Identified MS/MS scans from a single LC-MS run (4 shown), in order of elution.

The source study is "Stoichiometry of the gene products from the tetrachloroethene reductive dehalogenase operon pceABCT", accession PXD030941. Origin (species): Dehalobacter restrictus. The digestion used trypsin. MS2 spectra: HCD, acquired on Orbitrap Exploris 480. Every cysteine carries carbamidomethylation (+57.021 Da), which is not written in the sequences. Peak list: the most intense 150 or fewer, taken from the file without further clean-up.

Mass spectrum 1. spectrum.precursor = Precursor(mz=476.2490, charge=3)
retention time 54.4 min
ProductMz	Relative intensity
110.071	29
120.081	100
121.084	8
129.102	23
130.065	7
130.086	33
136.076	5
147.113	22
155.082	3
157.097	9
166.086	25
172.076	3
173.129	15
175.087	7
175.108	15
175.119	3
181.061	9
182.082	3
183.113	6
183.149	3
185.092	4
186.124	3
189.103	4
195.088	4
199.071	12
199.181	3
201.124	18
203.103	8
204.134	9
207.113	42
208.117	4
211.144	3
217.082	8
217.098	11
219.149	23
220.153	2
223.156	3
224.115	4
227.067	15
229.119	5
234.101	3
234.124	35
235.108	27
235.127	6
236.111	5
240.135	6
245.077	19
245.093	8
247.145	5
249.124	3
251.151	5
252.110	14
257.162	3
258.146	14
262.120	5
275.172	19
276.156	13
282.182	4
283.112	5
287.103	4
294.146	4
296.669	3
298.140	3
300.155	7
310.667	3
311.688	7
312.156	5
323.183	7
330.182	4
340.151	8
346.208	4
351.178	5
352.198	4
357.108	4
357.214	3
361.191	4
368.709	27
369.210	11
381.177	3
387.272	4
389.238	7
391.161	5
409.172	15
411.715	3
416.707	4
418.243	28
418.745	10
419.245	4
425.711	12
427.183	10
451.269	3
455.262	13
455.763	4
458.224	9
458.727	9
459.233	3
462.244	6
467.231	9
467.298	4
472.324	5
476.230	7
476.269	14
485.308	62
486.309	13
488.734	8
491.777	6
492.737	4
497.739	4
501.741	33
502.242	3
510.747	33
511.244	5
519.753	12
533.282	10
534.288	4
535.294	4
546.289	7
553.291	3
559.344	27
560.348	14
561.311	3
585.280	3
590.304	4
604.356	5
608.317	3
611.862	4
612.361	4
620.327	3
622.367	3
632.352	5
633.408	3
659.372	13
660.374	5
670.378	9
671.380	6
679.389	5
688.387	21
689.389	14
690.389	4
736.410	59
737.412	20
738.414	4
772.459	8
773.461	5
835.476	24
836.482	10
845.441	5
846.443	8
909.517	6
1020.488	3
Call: EDLSFVGGHPLAGK (confidence 0.99)
Explained peaks:
imm. H: 110.07
imm. F: 120.08
imm. F+i: 121.08
y1-H2O: 129.10
y1-NH3: 130.09
y1: 147.11
y2-H2O: 186.12
y2: 204.13
a2: 217.08
b2-H2O: 227.07
b2: 245.08
int GGH: 252.11
y3-H2O: 257.16
y3-NH3: 258.15
y3: 275.17
int PLA: 282.18
y6^2: 311.69
b3-H2O: 340.15
int VGGH: 351.18
y8^2: 368.71
y8^2+i: 369.21
y9^2: 418.24
y9^2+i: 418.75
y9^2+2i: 419.25
b4-H2O: 427.18
y5: 485.31
y5+i: 486.31
y10^2: 491.78
y6: 622.37
y7: 679.39
y8: 736.41
y8+i: 737.41
y8+2i: 738.41
y9: 835.48
y9+i: 836.48
Likely interfering peptide: TTVTLHIIAEAQK, charge 3, m/z 475.61; its peaks: b2 203.10, y3 346.21, y5 546.29, y6 659.37, y7 772.46, y8 909.52

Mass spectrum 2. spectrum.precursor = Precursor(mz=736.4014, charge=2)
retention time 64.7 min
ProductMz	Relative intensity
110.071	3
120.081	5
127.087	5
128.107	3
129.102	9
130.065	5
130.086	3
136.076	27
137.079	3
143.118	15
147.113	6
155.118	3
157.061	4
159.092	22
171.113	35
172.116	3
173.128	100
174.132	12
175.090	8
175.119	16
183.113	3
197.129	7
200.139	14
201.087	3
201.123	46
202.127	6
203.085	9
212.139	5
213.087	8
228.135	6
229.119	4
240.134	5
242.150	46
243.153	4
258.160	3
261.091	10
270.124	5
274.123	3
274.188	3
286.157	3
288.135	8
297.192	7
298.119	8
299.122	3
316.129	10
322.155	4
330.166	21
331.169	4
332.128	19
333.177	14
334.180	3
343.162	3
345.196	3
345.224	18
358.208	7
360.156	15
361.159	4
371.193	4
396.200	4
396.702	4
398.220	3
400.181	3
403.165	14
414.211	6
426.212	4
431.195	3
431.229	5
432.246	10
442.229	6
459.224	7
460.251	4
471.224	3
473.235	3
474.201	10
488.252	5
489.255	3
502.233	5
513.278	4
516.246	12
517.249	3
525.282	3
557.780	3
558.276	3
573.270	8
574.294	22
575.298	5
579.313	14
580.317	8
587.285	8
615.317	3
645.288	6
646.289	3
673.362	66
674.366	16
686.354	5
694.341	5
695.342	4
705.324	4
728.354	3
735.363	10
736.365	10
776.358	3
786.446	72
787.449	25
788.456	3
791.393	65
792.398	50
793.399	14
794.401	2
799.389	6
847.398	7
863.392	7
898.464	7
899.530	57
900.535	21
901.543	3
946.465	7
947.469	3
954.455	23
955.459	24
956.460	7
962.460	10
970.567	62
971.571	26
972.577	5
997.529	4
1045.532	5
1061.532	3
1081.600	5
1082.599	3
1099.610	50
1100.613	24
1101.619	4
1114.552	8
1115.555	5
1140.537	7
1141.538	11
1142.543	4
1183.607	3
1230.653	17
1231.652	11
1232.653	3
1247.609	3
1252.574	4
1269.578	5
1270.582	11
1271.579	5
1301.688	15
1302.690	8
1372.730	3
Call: VAAMEALIVNDAVR (confidence 0.99)
Explained peaks:
a2: 143.12
b2: 171.11
b2+i: 172.12
y1: 175.12
b3: 242.15
b3+i: 243.15
int AAM: 274.12
y2: 274.19
int AME: 332.13
y3: 345.22
int VNDA: 400.18
int AAME: 403.17
int IVND: 442.23
y4: 460.25
b5: 502.23
b6: 573.27
y5: 574.29
y5+i: 575.30
y6: 673.36
y6+i: 674.37
b7: 686.35
y7: 786.45
y7+i: 787.45
y7+2i: 788.46
y8: 899.53
y8+i: 900.54
y8+2i: 901.54
y9: 970.57
y9+i: 971.57
y9+2i: 972.58
y10-H2O: 1081.60
y10-H2O+i: 1082.60
y10: 1099.61
y10+i: 1100.61
y10+2i: 1101.62
y11: 1230.65
y11+i: 1231.65
y11+2i: 1232.65
y12: 1301.69
y12+i: 1302.69
y13: 1372.73
Likely interfering peptide: TVEWYPDFVGEK, charge 2, m/z 735.35; its peaks: y1 147.11, b2 201.12, b3 330.17, y3 333.18, y4 432.25, b4 516.25, y5 579.31, y6 694.34, b6 776.36, y7 791.39, y8 954.46, y9 1140.54, y10 1269.58

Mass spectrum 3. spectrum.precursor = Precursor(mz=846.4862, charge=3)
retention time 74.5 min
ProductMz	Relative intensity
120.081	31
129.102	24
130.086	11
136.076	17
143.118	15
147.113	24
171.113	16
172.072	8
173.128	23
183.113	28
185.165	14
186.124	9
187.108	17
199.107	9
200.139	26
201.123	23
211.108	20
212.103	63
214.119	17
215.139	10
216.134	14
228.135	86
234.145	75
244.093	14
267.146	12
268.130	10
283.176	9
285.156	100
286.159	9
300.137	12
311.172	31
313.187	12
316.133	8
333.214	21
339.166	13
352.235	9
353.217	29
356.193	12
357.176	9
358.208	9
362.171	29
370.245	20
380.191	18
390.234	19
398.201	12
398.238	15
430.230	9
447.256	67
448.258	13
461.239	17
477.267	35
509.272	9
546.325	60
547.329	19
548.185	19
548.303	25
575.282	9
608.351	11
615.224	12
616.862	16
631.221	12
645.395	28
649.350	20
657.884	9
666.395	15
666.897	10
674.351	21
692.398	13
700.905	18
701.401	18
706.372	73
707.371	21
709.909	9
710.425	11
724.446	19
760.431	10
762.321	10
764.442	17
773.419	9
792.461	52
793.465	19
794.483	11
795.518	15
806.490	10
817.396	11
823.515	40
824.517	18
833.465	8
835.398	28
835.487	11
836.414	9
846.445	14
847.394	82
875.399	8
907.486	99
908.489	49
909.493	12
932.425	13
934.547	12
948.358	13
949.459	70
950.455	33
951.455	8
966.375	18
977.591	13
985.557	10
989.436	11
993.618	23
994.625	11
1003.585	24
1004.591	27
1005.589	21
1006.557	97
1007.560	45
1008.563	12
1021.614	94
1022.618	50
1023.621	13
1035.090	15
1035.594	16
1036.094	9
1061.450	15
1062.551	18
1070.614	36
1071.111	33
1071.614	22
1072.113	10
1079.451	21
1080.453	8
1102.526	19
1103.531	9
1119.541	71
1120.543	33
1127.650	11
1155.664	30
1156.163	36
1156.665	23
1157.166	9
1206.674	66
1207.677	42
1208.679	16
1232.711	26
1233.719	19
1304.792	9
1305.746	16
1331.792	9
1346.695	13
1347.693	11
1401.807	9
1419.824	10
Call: LNGLAVRVPTPNVSLVDFVVNVSK (confidence 0.99)
Explained peaks:
imm. F: 120.08
y1-H2O: 129.10
y1-NH3: 130.09
int GL-CO: 143.12
y1: 147.11
int GL: 171.11
int NG: 172.07
int SL-CO: 173.13
int SL-H2O: 183.11
int NV-CO: 186.12
int PT: 199.11
a2: 200.14
int SL: 201.12
b2-NH3: 211.11
int PN: 212.10
int NV: 214.12
y2-H2O: 216.13
b2: 228.14
y2: 234.15
b3-H2O: 267.15
b3-NH3: 268.13
b3: 285.16
b3+i: 286.16
int PNV: 311.17
int VVN: 313.19
y3: 333.21
int NGLA: 356.19
int VDF: 362.17
a4: 370.25
int PNVS: 398.20
b4: 398.24
y4-NH3: 430.23
y4: 447.26
y4+i: 448.26
int VDFV: 461.24
int PTPNV: 509.27
y5: 546.33
y5+i: 547.33
b12-NH3^2: 608.35
b12^2: 616.86
y6: 645.40
b13-NH3^2: 657.88
b13^2: 666.40
b13^2+i: 666.90
b14-H2O^2: 700.91
b14-NH3^2: 701.40
b14^2: 709.91
b7: 724.45
y7: 792.46
y7+i: 793.47
a8: 795.52
b8-NH3: 806.49
b8: 823.52
b8+i: 824.52
y8: 907.49
y8+i: 908.49
y8+2i: 909.49
y18^2: 985.56
a10: 993.62
a10+i: 994.63
b10-NH3: 1004.59
b10-NH3+i: 1005.59
y9: 1006.56
y9+i: 1007.56
y9+2i: 1008.56
b10: 1021.61
b10+i: 1022.62
b10+2i: 1023.62
y19^2: 1035.09
y19^2+i: 1035.59
y19^2+2i: 1036.09
y20^2: 1070.61
y20^2+i: 1071.11
y20^2+2i: 1071.61
y20^2+3i: 1072.11
y22^2: 1155.66
y22^2+i: 1156.16
y22^2+2i: 1156.67
y22^2+3i: 1157.17
y11: 1206.67
y11+i: 1207.68
y11+2i: 1208.68
b12: 1232.71
b12+i: 1233.72
y12: 1305.75
b13: 1331.79
Likely interfering peptide: VSM[+15.9949]PGMMDTILNLGLNEGTASGVSK, charge 3, m/z 846.75; its peaks: b2 187.11, y4 390.23, y5 477.27, y6 548.30, y7 649.35, y8 706.37, y10 949.46, b9 966.38, b10 1079.45, y14 1346.70

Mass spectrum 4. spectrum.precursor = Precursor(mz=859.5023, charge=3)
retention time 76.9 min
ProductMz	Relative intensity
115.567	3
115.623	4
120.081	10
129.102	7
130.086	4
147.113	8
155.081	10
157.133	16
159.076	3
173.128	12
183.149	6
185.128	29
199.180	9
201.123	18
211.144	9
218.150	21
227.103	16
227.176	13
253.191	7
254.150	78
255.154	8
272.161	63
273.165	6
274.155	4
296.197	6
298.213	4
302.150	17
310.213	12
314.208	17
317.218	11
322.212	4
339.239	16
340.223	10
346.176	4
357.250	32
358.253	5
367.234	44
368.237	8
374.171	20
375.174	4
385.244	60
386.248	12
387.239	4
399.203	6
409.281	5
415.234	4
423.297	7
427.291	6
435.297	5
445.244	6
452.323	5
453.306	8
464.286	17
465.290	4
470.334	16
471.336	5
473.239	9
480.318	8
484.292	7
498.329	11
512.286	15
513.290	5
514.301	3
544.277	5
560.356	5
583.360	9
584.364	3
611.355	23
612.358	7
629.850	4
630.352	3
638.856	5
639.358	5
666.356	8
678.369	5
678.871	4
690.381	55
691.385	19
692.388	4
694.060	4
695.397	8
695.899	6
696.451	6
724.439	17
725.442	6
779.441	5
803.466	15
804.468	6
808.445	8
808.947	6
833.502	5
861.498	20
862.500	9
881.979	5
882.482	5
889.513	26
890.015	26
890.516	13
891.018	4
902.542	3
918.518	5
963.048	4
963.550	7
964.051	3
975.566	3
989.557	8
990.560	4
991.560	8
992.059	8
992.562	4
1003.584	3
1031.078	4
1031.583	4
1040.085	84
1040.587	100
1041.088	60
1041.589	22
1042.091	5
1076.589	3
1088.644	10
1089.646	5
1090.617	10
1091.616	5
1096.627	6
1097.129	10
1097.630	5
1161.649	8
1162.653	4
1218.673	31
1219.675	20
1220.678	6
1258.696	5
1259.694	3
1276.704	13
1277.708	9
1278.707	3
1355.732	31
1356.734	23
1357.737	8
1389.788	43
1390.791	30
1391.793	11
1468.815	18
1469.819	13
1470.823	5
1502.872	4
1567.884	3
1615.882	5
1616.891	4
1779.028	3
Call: IASLLPGFPLVLHGASTVLPEFVAK (confidence 0.99)
Explained peaks:
imm. F: 120.08
y1-H2O: 129.10
y1-NH3: 130.09
y1: 147.11
int PG: 155.08
a2: 157.13
int AS: 159.08
int LP-CO: 183.15
b2: 185.13
int LL-CO: 199.18
y2-NH3: 201.12
int LP: 211.14
y2: 218.15
int PE: 227.10
int LL: 227.18
b3-H2O: 254.15
b3-H2O+i: 255.15
b3: 272.16
b3+i: 273.17
int SLL-H2O: 296.20
int PGF: 302.15
int PLV: 310.21
int SLL: 314.21
y3: 317.22
a4: 357.25
a4+i: 358.25
b4-H2O: 367.23
b4-H2O+i: 368.24
int PEF: 374.17
int PEF+i: 375.17
b4: 385.24
b4+i: 386.25
int PGFP: 399.20
int LPGF: 415.23
int PLVL: 423.30
y4: 464.29
y4+i: 465.29
a5: 470.33
a5+i: 471.34
int PEFV: 473.24
b5-H2O: 480.32
b5: 498.33
int PGFPL: 512.29
int PGFPL+i: 513.29
int PEFVA: 544.28
int PLVLH: 560.36
int PGFPLV: 611.36
int PGFPLV+i: 612.36
y13^2: 678.37
y13^2+i: 678.87
y6: 690.38
y6+i: 691.39
y6+2i: 692.39
y7: 803.47
y7+i: 804.47
y17^2: 889.51
y17^2+i: 890.02
y17^2+2i: 890.52
y17^2+3i: 891.02
y8: 902.54
y18^2: 963.05
y18^2+i: 963.55
y18^2+2i: 964.05
y19^2: 991.56
y19^2+i: 992.06
y19^2+2i: 992.56
y9: 1003.58
y20-H2O^2: 1031.08
y20-H2O^2+i: 1031.58
y20^2: 1040.09
y20^2+i: 1040.59
y20^2+2i: 1041.09
y20^2+3i: 1041.59
y10: 1090.62
y10+i: 1091.62
y21^2: 1096.63
y21^2+i: 1097.13
y21^2+2i: 1097.63
y11: 1161.65
y11+i: 1162.65
y12: 1218.67
y12+i: 1219.68
y12+2i: 1220.68
y13: 1355.73
y13+i: 1356.73
y13+2i: 1357.74
y14: 1468.82
y14+i: 1469.82
y14+2i: 1470.82
y15: 1567.88